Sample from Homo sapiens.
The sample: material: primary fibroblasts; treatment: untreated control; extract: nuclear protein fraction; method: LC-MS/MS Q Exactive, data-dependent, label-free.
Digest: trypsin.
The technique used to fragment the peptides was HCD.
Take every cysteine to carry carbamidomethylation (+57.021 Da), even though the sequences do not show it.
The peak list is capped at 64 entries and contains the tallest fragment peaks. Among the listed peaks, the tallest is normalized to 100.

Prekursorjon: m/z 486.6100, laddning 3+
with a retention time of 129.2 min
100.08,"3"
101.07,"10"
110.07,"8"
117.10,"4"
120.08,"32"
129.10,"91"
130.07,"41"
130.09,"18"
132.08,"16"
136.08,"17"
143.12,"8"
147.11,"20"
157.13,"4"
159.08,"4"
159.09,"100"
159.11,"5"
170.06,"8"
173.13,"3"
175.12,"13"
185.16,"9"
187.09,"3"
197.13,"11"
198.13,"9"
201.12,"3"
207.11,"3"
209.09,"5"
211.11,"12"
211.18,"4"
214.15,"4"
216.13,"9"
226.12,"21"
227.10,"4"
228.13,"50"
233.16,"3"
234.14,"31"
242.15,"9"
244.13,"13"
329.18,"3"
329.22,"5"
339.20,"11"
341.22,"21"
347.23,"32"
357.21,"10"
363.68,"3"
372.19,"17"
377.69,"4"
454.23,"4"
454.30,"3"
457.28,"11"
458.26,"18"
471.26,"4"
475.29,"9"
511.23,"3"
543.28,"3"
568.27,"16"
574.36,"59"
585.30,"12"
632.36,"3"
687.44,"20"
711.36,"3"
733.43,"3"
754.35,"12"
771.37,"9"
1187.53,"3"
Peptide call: DKINNWIVQLSK - near certain, 99%
Modifications: none
Mass error: +3.0 ppm
Explained intensity: 71%
Observed mass: 1456.808 Da
Order taken from the database: D1-K2
Marked peaks: imm W 159.09, y(1)-H2O 129.10, y(5) 574.36, int IN 228.13, y(3) 347.23, y(2) 234.14, b(2)-H2O 226.12, int IVQ 341.22, y(1) 147.11, y(6) 687.44, y(1)-NH3 130.09, y(4)-NH3 458.26, b(5)-NH3 568.27, b(2) 244.13, b(6)-NH3 754.35, b(5) 585.30, y(4)-H2O 457.28, b(3)-H2O 339.20, b(3) 357.21, imm Q 101.07, y(4) 475.29, int QL 242.15, b(6) 771.37, a(2) 216.13, a(3) 329.22, b(4)-NH3 454.23, b(4) 471.26, int QL-CO 214.15, b(2)-NH3 227.10, int LS 201.12, int LS-CO 173.13, int QLS 329.18, int IVQL 454.30